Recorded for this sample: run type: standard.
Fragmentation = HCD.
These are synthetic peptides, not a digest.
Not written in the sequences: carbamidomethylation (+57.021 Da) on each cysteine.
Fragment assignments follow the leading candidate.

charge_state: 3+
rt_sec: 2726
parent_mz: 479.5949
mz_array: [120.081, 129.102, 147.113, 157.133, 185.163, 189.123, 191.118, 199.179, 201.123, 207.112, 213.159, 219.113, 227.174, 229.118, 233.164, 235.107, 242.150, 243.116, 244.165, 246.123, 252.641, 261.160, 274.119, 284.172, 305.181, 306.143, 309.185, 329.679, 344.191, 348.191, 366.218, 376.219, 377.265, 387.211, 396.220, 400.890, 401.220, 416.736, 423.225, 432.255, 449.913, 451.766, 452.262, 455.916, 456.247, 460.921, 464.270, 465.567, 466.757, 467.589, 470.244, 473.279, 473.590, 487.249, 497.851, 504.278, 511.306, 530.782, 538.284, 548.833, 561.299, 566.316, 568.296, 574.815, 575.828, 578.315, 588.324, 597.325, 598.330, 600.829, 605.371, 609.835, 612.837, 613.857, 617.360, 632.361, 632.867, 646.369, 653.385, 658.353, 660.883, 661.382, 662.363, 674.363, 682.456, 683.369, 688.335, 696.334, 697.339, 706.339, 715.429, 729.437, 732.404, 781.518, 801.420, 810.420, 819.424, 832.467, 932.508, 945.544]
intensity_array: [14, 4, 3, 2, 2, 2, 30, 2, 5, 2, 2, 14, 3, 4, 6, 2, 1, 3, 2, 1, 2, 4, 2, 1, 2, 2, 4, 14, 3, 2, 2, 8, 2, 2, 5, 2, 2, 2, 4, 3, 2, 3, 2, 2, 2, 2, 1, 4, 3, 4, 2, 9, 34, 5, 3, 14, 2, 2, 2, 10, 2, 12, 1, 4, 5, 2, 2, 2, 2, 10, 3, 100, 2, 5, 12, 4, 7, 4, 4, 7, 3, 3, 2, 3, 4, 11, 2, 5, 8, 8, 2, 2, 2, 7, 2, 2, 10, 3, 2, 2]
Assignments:
y1: 147.113
y2: 284.172
y5: 646.369
y7: 832.467
y7(2+): 416.736
y8: 945.544
y8(2+): 473.279
y9(2+): 566.316
y10(2+): 609.835
y11(2+): 683.369
y11(3+): 455.916
b2: 219.113
b3: 306.143
y1-H2O: 129.102
y8-H2O(2+): 464.270
y10-H2O(2+): 600.829
y11-H2O(2+): 674.363
b10-H2O(2+): 568.296
a2: 191.118
precursor-H2O(3+): 473.590
internal-LS: 201.123
internal-FS-CO: 207.112
internal-FS: 235.107
internal-SW-CO: 246.123
internal-SW: 274.119
Imm-F: 120.081
y11(3+) iso1: 456.247
Call: AFSWLSVFSKHK (near certain, 99%)
Modified residues: none | Theoretical neutral mass: 1435.7612 Da | Precursor error: +1.1 ppm | Precursor neutral mass: 1435.763 Da | Residues whose order the peaks leave open: S6-V7, F8-K10